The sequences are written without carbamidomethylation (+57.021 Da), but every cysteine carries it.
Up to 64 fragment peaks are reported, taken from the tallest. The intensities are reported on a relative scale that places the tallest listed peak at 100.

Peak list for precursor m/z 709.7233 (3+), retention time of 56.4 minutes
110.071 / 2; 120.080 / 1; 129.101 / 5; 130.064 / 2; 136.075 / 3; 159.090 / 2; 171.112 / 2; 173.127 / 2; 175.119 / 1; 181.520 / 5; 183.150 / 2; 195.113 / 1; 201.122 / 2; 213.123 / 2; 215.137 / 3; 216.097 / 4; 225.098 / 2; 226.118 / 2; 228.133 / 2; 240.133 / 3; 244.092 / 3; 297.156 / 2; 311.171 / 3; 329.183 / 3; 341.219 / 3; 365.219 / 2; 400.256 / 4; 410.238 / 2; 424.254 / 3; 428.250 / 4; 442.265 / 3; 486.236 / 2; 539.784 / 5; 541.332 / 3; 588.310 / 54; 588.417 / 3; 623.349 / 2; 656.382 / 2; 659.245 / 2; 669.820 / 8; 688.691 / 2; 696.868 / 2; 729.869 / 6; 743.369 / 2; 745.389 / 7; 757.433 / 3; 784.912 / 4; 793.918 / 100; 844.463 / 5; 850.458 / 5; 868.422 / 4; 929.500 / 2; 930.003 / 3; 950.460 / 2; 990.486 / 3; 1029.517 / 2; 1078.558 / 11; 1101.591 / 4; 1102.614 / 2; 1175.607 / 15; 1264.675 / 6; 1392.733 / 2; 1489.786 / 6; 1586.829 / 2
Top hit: LGVSALPPQYGTVSTGGARPAK 99%
Formula: C94H155N27O29
Calculated mass: 2126.1484 Da
Precursor mass error: -0.2 ppm
Cleavages seen: 11 of 21
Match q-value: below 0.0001
Protein: Apicoplast triosephosphate translocator APT1 (APT1, S8F1G8)
Position in protein: 7-28
Species: Toxoplasma gondii
Measured neutral mass: 2126.148 Da
Stretches of unproven order: L1-G2, S4-A5, G11-V13, G16-K22
Fragment ions: [(656.382, "y7"), (757.433, "y8"), (844.463, "y9"), (1101.591, "y12"), (1264.675, "y13"), (1392.733, "y14"), (696.868, "y14^2"), (1489.786, "y15"), (745.389, "y15^2"), (1586.829, "y16"), (793.918, "y16^2"), (850.458, "y17^2"), (929.500, "y19^2"), (171.112, "b2"), (428.250, "b5"), (541.332, "b6"), (129.101, "y1-H2O"), (201.122, "y2-NH3"), (784.912, "y16-H2O^2"), (410.238, "b5-H2O"), (400.256, "a5"), (195.113, "int. PP"), (216.097, "int. TGG"), (226.118, "int. PQ"), (486.236, "int. PPQY"), (136.075, "immonium Y"), (930.003, "y19^2+i")]

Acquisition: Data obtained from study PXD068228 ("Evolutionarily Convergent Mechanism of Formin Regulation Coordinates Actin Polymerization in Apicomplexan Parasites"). Sample origin: Toxoplasma gondii ME49. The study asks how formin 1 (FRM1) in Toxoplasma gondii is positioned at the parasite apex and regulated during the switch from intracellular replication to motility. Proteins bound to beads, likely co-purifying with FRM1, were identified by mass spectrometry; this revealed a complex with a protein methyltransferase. Sample details: strain: ME49; extract: in-gel tryptic digest. Proteolysis: trypsin. Run on Orbitrap Eclipse.